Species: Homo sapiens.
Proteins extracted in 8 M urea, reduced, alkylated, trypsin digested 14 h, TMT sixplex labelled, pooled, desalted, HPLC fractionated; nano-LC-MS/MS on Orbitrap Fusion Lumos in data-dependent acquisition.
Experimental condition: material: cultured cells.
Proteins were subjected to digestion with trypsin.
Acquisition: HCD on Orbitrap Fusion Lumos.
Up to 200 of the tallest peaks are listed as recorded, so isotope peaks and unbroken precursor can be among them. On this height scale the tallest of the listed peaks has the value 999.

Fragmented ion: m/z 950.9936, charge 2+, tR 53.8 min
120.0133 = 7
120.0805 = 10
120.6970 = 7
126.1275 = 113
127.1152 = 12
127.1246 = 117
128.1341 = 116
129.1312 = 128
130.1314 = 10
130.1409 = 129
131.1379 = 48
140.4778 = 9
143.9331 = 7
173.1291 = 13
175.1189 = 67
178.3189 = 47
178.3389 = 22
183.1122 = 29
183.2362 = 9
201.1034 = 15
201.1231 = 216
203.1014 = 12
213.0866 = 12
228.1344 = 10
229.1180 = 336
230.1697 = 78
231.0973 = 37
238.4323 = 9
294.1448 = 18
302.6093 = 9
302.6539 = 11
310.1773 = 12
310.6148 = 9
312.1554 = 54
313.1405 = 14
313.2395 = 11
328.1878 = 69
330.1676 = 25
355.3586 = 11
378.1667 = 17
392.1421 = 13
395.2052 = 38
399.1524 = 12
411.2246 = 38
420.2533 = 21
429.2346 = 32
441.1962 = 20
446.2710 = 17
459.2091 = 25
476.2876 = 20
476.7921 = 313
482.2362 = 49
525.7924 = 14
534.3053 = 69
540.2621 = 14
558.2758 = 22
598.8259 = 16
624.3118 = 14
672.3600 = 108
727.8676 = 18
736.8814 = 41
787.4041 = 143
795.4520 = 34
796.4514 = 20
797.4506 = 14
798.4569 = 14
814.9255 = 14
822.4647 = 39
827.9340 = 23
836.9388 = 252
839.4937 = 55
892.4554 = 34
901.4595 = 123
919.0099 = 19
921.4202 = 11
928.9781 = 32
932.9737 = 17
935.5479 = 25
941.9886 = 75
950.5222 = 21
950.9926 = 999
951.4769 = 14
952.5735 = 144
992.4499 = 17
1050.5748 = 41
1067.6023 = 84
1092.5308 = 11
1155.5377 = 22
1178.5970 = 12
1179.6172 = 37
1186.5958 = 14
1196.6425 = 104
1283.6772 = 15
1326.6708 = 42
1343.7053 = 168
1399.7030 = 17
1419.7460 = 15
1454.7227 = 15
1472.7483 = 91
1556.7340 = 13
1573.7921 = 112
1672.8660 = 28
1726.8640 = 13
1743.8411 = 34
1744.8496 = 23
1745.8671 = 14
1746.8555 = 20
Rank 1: VEVTEFEDIK[TMT6plex]SGYR (very high)
Formula: C82[13C]4H134N19[15N]O28; Calculated monoisotopic mass: 1899.9781 Da; Mass error: -2.9 ppm; Backbone bonds with an ion: 11 of 13
Peak identities:
m/z 120.0805: immonium F
m/z 126.1275: reporter ion
m/z 127.1246: reporter ion
m/z 128.1341: reporter ion
m/z 129.1312: reporter ion
m/z 130.1314: reporter ion
m/z 130.1409: reporter ion
m/z 131.1379: reporter ion
m/z 175.1189: y1+
m/z 201.1231: a2+
m/z 203.1014: internal TE-CO
m/z 213.0866: internal TE-H2O
m/z 229.1180: b2+
m/z 230.1697: whole tag
m/z 231.0973: internal TE
m/z 310.1773: b3-H2O+
m/z 312.1554: internal EVT-H2O
m/z 328.1878: b3+
m/z 330.1676: internal EVT
m/z 378.1667: internal TEF
m/z 392.1421: internal FED
m/z 395.2052: y3+
m/z 411.2246: b4-H2O+
m/z 429.2346: b4+
m/z 459.2091: internal EVTE
m/z 482.2362: y4+
m/z 525.7924: y7-NH3++
m/z 534.3053: y7++
m/z 540.2621: b5-H2O+
m/z 558.2758: b5+
m/z 598.8259: y8++
m/z 672.3600: y9++
m/z 727.8676: y10-H2O++
m/z 736.8814: y10++
m/z 787.4041: y11++
m/z 822.4647: y5-NH3+
m/z 827.9340: y12-H2O++
m/z 836.9388: y12++
m/z 839.4937: y5+
m/z 892.4554: y13-H2O++
m/z 901.4595: y13++
m/z 935.5479: y6-NH3+
m/z 941.9886: p-H2O++
m/z 950.9926: p++
m/z 1050.5748: y7-NH3+
m/z 1067.6023: y7+
m/z 1179.6172: y8-NH3+
m/z 1196.6425: y8+
m/z 1326.6708: y9-NH3+
m/z 1343.7053: y9+
m/z 1419.7460: b10+
m/z 1472.7483: y10+
m/z 1573.7921: y11+
m/z 1672.8660: y12+
m/z 1726.8640: b13+